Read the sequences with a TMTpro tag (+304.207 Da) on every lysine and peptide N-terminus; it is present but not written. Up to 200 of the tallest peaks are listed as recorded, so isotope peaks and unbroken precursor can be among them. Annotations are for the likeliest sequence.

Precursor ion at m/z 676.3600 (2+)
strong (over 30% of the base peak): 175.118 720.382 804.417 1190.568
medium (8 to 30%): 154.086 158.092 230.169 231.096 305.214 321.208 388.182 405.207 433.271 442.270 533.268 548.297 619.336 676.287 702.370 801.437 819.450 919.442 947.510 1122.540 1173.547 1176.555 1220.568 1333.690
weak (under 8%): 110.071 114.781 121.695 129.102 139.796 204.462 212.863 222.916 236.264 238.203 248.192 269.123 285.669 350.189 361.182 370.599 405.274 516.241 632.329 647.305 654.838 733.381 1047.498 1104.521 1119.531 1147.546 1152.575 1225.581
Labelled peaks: [(175.118, "y1 +R"), (405.207, "y3 +TE"), (533.268, "y4 +Q"), (632.329, "y5 +V"), (733.381, "y6 +T"), (804.417, "y7 +A"), (919.442, "y8 +D"), (433.271, "b1 +Q"), (548.297, "b2 +D"), (619.336, "b3 +A"), (720.382, "b4 +T"), (819.450, "b5 +V"), (947.510, "b6 +Q"), (158.092, "y1-NH3"), (388.182, "y3-NH3"), (516.241, "y4-NH3"), (702.370, "b4-H2O"), (801.437, "b5-H2O"), (405.274, "a1"), (231.096, "internal TE"), (305.214, "cleaved tag")]
Peptide candidates:
1. QDATVQTER [0.99]
Modified residues: only the fixed ones; Elemental formula: C49[13C]7H95N15[15N]2O21; Monoisotopic mass: 1350.7064 Da; Precursor error: -0.7 ppm; Matched intensity: 57%; Bond coverage: 7 of 8; Order not fixed by the main ion series: T7-E8

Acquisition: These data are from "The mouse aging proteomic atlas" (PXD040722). Sample from Mus musculus. Experimental condition: strain: C57BL/6J; genotype: wild type; mixed in run: ages 6, 15, 24 and 30 months. The proteins underwent trypsin digestion. The instrument used was Orbitrap Fusion Lumos.